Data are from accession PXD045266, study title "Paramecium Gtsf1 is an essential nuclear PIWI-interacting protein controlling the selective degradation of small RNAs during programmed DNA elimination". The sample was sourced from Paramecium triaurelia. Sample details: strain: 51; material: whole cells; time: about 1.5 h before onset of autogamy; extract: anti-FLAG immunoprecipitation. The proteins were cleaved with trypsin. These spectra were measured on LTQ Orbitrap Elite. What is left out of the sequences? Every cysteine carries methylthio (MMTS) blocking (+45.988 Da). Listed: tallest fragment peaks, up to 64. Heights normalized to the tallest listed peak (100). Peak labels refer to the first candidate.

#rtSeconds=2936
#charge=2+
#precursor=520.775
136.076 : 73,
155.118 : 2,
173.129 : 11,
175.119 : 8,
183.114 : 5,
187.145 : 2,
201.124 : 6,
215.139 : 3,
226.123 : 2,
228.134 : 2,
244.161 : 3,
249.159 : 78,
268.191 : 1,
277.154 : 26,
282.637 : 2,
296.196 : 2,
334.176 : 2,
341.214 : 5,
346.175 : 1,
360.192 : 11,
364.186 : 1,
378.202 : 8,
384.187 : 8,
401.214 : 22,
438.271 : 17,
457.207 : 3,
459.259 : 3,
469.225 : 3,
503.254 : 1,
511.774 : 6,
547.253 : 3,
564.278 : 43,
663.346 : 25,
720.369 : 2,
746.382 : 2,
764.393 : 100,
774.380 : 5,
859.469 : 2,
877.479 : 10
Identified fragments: 175.119 = y1 +R, 401.214 = y3 +PE, 564.278 = y4 +Y, 663.346 = y5 +V, 764.393 = y6 +T, 877.479 = y7 +L, 277.154 = b2 +YL, 378.202 = b3 +T, 384.187 = y3-NH3, 547.253 = y4-NH3, 746.382 = y6-H2O, 859.469 = y7-H2O, 360.192 = b3-H2O, 459.259 = b4-H2O, 249.159 = a2, 511.774 = precursor-H2O(2+), 173.129 = internal-TV-CO, 183.114 = internal-TV-H2O, 187.145 = internal-LT-CO, 201.124 = internal-TV, 215.139 = internal-LT, 346.175 = internal-TVY-H2O, 364.186 = internal-TVY, 136.076 = Imm-Y
Possible sequences: {"YLTVYPER": "very strong, 99%"}
Theoretical neutral mass: 1039.5338 Da
Explained intensity: 90%
Precursor neutral mass: 1039.535 Da
Order taken from the database: P6-E7